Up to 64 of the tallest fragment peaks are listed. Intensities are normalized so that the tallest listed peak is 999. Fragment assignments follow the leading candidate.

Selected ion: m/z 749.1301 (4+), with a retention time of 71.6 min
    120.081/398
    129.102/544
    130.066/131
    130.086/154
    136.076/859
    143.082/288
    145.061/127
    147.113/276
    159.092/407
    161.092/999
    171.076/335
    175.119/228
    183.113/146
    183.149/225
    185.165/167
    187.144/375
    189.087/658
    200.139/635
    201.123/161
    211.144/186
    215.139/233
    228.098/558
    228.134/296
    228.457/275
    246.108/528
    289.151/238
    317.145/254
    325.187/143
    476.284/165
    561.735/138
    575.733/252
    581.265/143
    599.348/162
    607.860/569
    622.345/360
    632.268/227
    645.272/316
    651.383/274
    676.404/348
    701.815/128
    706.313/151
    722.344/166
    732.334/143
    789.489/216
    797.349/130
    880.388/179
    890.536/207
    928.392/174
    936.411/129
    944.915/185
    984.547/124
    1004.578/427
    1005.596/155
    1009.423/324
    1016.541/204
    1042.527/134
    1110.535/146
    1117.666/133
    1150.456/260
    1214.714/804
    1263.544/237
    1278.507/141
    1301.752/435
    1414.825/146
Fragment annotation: 147.113: y1 +K, 476.284: y4 +SNK, 676.404: y6 +SI, 789.489: y7 +L, 890.536: y8 +T, 1004.578: y9 +N, 1117.666: y10 +L, 1214.714: y11 +P, 607.860: y11(2+), 1301.752: y12 +S, 651.383: y12(2+), 1414.825: y13 +L, 189.087: b2 +TS, 246.108: b3 +G, 317.145: b4 +A, 129.102: y1-18, 130.086: y1-17, 599.348: y11-17(2+), 171.076: b2-18, 228.098: b3-18, 161.092: a2, 289.151: a4, 145.061: internal SG, 183.113: internal LS-18, 183.149: internal PL-28, 187.144: internal TL-28, 200.139: internal LN-28, 201.123: internal LS, 211.144: internal PL, 215.139: internal TL, 228.134: internal LN, 325.187: internal PLN, 136.076: Imm-Y, 159.092: Imm-W
Best hit: TSGAPSSWHSSSMYLLSPLNTLSISNKK, 0.90
Mods: none
Formula: C131H209N35O43S
Calculated mass: 2992.4964 Da
Explained intensity: 67%
Cleavages seen: 13 of 27
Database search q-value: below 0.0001
Species: Homo sapiens
Order taken from the database: T1-S2, P5-L15, S23-I24, S25-K27

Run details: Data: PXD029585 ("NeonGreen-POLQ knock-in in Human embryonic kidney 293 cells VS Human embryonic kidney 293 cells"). Sample source (organism): Homo sapiens. Conditions of this sample: strain: HEK-293T; material: nuclear extract; extract: mNeonGreen-Trap immunoprecipitation. The digestion used trypsin. Acquisition details: instrument Orbitrap Exploris 480, fragmentation HCD.